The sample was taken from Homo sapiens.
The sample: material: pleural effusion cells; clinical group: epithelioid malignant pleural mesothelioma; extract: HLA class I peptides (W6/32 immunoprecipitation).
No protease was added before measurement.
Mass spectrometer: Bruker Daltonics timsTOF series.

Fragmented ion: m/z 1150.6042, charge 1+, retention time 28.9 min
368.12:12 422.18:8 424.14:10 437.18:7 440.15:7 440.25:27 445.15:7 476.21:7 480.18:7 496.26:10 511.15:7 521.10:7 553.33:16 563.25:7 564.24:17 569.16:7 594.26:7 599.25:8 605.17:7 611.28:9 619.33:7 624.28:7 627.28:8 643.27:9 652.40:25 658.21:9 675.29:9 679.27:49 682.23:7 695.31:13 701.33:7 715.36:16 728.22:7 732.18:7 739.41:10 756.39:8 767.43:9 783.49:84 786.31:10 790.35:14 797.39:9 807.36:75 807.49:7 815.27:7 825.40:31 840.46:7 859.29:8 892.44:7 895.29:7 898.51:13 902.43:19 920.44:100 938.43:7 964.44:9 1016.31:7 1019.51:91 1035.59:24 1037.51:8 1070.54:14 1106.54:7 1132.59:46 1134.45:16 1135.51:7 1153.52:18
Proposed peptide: DHDPVDKIVL (very high)
Precursor mass error: -5.3 ppm; Bond coverage: 8 of 9; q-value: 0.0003; Precursor neutral mass: 1149.597 Da
Peaks accounted for: b3 = 368.12; internal PVDK = 440.25; internal PVDKI = 553.33; b5 = 564.24; internal PVDKIV = 652.40; b6 = 679.27; y7 = 783.49; b7-NH3 = 790.35; b7 = 807.36; a8 = 892.44; y8 = 898.51; b8-H2O = 902.43; b8 = 920.44; b9 = 1019.51; y9 = 1035.59; parent-H2O = 1132.59